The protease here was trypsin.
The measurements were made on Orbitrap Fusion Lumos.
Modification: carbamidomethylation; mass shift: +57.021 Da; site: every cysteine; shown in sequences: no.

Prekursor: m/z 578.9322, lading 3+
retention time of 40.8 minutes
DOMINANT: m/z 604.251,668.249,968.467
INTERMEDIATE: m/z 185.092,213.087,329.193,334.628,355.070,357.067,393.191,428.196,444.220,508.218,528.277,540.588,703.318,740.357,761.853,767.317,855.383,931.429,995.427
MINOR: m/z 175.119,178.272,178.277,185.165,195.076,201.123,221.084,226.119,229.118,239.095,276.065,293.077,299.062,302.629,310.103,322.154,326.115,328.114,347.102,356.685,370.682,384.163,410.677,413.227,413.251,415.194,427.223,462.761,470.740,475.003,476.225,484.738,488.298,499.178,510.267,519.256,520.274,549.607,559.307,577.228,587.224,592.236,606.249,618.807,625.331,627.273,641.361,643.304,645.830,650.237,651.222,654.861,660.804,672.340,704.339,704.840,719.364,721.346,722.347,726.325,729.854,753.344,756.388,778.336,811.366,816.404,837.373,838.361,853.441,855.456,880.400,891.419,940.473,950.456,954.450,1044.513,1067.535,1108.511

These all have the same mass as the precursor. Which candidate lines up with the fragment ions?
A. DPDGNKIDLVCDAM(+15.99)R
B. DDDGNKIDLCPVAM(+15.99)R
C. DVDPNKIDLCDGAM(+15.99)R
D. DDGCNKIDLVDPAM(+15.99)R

DPDGNKIDLVCDAM(+15.99)R, option A. b and y ions that find a matching peak: 25 for A, 3 for B, 5 for C and 4 for D.

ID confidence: high
Identified fragments:
y1 175.119
a2 185.092
b2-H2O 195.076
ID-CO internal 201.123
b2 213.087
ID internal 229.118
CD internal 276.065
y5-CH4SO++ 302.629
b3-H2O 310.103
y2 322.154
y5-NH3++ 326.115
b3 328.114
y3-CH4SO 329.193
y5++ 334.628
CDA internal 347.102
b7++ 370.682
y6++ 384.163
y3 393.191
GNKI internal 413.251
DGNK internal 415.194
b8++ 428.196
y4-CH4SO 444.220
b9-NH3++ 476.225
b9++ 484.738
b5 499.178
y4 508.218
y14+++ 540.588
y5-CH4SO 604.251
y10++ 618.807
PDGNKI internal 625.331
b6 627.273
y5-H2O 650.237
y5-NH3 651.222
y5 668.249
y12-CH4SO++ 672.340
y6-CH4SO 703.318
y12++ 704.339
y12++ isotope 704.840
b7-H2O 722.347
y13-CH4SO++ 729.854
b7 740.357
y13-NH3++ 753.344
y13++ 761.853
y6 767.317
y7-CH4SO 816.404
b8-H2O 837.373
b8-NH3 838.361
b8 855.383
y7 880.400
y8-CH4SO 931.429
a9 940.473
b9-H2O 950.456
b9 968.467
y8 995.427
y9-CH4SO 1044.513
b10 1067.535
y9 1108.511